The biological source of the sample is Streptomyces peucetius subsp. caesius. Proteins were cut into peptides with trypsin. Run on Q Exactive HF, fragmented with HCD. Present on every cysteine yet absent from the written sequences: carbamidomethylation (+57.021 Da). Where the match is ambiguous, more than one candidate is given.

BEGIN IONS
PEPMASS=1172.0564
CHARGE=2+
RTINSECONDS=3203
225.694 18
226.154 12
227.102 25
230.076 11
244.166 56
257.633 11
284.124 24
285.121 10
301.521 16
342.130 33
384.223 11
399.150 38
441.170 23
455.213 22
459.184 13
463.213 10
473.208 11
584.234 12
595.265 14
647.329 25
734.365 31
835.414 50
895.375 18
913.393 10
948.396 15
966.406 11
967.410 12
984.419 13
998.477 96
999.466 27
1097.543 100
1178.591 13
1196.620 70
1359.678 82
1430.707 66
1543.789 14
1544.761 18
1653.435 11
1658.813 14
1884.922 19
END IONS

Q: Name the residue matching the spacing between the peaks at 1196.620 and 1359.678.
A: Here the gap is 163.058, a match for tyrosine (Y) with its residue mass of 163.063.

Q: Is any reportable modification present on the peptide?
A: No, none.

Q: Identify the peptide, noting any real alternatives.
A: TDGGAGPEDLAYVVYTSGSTGTPK, near certain, 99%

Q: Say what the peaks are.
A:
244.166: y2
647.329: y7
734.365: y8
835.414: y9
998.477: y10
1097.543: y11
1196.620: y12
1359.678: y13
1430.707: y14
1543.789: y15
1658.813: y16
1884.922: y18
459.184: b6
913.393: b10
984.419: b11
226.154: y2-H2O
384.223: y4-H2O
1178.591: y12-H2O
441.170: b6-H2O
895.375: b10-H2O
966.406: b11-H2O
227.102: PE internal
230.076: DGG internal
284.124: GPE internal
342.130: PED internal
399.150: GPED internal
455.213: PEDL internal
967.410: b11-H2O+i

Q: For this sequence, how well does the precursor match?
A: The m/z should be 1172.0530 in theory, so the error is +2.9 ppm.